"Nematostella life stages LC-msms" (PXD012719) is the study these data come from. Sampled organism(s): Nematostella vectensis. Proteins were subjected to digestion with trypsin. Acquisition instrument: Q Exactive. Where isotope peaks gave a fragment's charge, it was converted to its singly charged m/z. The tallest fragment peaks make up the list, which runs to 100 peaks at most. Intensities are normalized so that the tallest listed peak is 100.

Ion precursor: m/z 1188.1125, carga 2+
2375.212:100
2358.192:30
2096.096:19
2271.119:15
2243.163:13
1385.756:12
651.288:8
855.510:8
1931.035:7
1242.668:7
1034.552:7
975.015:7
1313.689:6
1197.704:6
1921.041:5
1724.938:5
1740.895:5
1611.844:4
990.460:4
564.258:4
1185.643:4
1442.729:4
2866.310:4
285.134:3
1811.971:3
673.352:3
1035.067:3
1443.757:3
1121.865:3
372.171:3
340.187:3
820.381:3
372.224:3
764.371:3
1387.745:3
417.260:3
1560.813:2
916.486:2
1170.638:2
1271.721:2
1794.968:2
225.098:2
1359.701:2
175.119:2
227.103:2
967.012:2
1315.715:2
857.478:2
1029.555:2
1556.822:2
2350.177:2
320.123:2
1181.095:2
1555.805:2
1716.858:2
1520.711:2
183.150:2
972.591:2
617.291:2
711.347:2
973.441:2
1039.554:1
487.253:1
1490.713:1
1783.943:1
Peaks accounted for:
* 372.224 = y4
* 487.253 = y5
* 673.352 = y7
* 857.478 = y9
* 1185.643 = y13
* 1242.668 = y14
* 1313.689 = y15
* 1442.729 = y16
* 1555.805 = y17
* 1740.895 = y19
* 820.381 = b8
* 2271.119 = y24-NH3
* 617.291 = b6-H2O
* 2375.212 = precursor
Rank 1: SAEFTVNALEAGSGALALSVDGPAK
Reliability: high
Other possibilities: none in contention
Mods: none
Theoretical neutral mass: 2374.2016 Da
Precursor error: +3.7 ppm
Explained intensity: 42%
Bonds covered: 10 of 24
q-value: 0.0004
Observed mass: 2374.210 Da
Residues the ladder does not order: S1-V6, N7-A8, S13-L16, A17-L18, S19-V20, G22-K25